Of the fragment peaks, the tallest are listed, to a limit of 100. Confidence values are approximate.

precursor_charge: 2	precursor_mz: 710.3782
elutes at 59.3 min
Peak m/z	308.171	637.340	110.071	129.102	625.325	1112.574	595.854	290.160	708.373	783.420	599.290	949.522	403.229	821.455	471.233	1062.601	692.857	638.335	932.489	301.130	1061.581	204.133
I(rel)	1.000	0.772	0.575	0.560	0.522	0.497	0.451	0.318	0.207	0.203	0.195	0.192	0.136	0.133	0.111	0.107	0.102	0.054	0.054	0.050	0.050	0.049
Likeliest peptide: GLHYQLAPHAQGK
Confidence in the match: very high
Modified residues: none; Theoretical neutral mass: 1418.7419 Da; Error: -0.0 ppm; Intensity explained: 88%; Protein: dTDP-4-dehydrorhamnose 3,5-epimerase (rfbC, Q88LZ4); Taxon: Pseudomonas putida; Precursor neutral mass: 1418.742 Da; Order not fixed by the main ion series: G1-L2, P8-H9, A10-Q11, G12-K13
Fragment annotation: 110.07 [imm(H)], 129.10 [y1-18], 204.13 [y2], 290.16 [b3-18], 301.13 [int(HY)], 308.17 [b3], 403.23 [y4], 471.23 [b4], 599.29 [b5], 625.33 [y11^2+], 637.34 [y6], 708.37 [y7], 783.42 [b7], 821.46 [y8], 932.49 [y9-17], 949.52 [y9], 1112.57 [y10]

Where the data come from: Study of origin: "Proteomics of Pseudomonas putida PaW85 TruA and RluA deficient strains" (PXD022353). The sample analysed here came from Pseudomonas putida KT2440. Sample details: strain: PaW85 (KT2440 isogenic); material: whole cells; genotype: wild type; medium: M9 glucose + casamino acids; time: mid-log phase. Digestion: trypsin. Run on LTQ Orbitrap XL.